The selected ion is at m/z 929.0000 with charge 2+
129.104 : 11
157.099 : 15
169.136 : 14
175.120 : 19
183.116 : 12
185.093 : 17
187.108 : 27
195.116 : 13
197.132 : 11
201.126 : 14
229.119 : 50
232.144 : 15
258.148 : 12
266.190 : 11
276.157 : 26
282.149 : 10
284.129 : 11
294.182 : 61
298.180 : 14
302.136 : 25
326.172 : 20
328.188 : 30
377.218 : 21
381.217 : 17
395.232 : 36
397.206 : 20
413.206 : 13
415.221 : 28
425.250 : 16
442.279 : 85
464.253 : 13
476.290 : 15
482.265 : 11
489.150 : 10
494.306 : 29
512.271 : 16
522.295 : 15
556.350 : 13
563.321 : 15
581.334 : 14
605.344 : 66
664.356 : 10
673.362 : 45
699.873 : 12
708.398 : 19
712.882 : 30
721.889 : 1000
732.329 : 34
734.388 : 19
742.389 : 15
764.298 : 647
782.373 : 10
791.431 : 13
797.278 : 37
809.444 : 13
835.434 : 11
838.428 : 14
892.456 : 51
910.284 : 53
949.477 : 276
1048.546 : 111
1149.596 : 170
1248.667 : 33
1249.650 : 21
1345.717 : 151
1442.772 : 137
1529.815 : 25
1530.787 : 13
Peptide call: LDVSPPVTVGGTEYPLGR
Probability: 0.99
Chemical formula: C83H133N21O27
Calculated mass: 1855.9680 Da
Precursor error: +9.4 ppm
Intensity explained: 70%
Protein: Protein-arginine deiminase type-1 (PADI1, Q9ULC6)
Organism: Homo sapiens
Order not shown by the fragments: L1-D2, P15-L16
Interpreted peaks: 721.89 y14²⁺ | 949.48 y9 | 1149.60 y11 | 1345.72 y13 | 1442.77 y14 | 1048.55 y10 | 442.28 y4 | 605.34 y5 | 294.18 internal-PPV | 892.46 y8 | 229.12 b2 | 673.36 y13²⁺ | 395.23 internal-PPVT | 1248.67 y12 | 328.19 b3 | 712.88 y14-H2O²⁺ | 415.22 b4 | 187.11 internal-VS | 302.14 internal-DVS | 1529.82 y15 | 397.21 b4-H2O | 734.39 y6 | 175.12 y1 | 708.40 b7 | 185.09 internal-SP | 381.22 internal-VSPP | 425.25 y4-NH3 | 512.27 b5 | 232.14 y2 | 157.10 internal-VG | 298.18 internal-PVT | 201.13 a2 | 809.44 b8 | 791.43 b8-H2O | 258.15 internal-TVG | 835.43 y7 | 129.10 internal-VG-CO | 664.36 y13-H2O²⁺ | 282.15 internal-SPP

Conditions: Sample: Homo sapiens. Fragmentation: HCD.